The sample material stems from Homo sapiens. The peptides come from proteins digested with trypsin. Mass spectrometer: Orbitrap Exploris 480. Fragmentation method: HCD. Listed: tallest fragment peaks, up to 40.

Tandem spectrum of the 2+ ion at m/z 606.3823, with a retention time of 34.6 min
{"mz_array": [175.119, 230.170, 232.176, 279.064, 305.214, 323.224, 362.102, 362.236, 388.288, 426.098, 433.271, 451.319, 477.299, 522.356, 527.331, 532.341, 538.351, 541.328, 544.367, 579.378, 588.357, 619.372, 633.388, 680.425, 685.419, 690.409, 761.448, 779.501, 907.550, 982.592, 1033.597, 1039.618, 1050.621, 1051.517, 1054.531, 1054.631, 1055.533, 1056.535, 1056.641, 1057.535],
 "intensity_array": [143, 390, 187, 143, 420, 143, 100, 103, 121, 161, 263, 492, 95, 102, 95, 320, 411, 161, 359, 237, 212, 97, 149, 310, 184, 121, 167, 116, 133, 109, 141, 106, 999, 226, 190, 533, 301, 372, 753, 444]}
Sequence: (+304.21)-GAVTGAK(+304.21)
Confidence: secure, 99%
Other contenders: none found
PTMs: a TMTpro tag on the N-terminus and a TMTpro tag on K7
Formula: C41[13C]14H96N10[15N]4O15
Mass error: -2.5 ppm
Bonds covered: 6 of 6
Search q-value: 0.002
Protein's organism: Homo sapiens
Neutral mass: 1210.750 Da
Order not fixed by the main ion series: none
Peak annotations: 305.21: whole tag | 362.24: b1 | 433.27: b2 | 451.32: y1 | 522.36: y2 | 532.34: b3 | 579.38: y3 | 633.39: b4 | 680.43: y4 | 690.41: b5 | 761.45: b6 | 779.50: y5